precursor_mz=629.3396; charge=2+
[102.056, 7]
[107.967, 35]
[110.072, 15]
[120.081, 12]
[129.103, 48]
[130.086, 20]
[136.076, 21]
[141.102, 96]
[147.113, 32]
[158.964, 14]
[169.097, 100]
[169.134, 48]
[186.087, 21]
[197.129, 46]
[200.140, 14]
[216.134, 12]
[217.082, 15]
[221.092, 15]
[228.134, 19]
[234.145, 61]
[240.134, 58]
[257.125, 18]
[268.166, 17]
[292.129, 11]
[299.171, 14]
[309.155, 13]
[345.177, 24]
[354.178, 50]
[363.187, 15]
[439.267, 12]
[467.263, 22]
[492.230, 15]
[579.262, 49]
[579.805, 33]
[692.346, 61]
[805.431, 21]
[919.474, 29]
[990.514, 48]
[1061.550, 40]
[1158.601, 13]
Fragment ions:
147.113  y1 +K
234.145  y2 +S
363.187  y3 +E
492.230  y4 +Q(+0.98)
579.262  y5 +S
692.346  y6 +L
805.431  y7 +I
919.474  y8 +N
990.514  y9 +A
1061.550  y10 +A
1158.601  y11 +P
579.805  y11++
197.129  b2 +VP
268.166  b3 +A
129.103  y1-H2O
130.086  y1-NH3
216.134  y2-H2O
345.177  y3-H2O
169.134  a2
141.102  int PA-CO
169.097  int PA
186.087  int AN
200.140  int NI-CO
217.082  int SQ(+0.98)
228.134  int NI
240.134  int PAA
257.125  int AAN
299.171  int ANI
354.178  int PAAN
467.263  int PAANI
102.056  imm E
Best candidate: VPAANILSQ(+0.98)ESK
Certainty: 99%
Modifications: deamidation on Q9; Elemental formula: C54H92N14O20; Monoisotopic mass: 1256.6612 Da; Error: +2.7 ppm; Intensity explained: 88%; Bond coverage: 11 of 11; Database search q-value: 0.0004; Source protein: Isovaleryl-CoA dehydrogenase, mitochondrial (Ivd, P12007); Neutral mass: 1256.665 Da; Order taken from the database: none

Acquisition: This sample is of Rattus norvegicus origin. Conditions of this sample: method: nanoLC-MS/MS, data-dependent acquisition, label-free. Enzymatic digestion was performed using trypsin.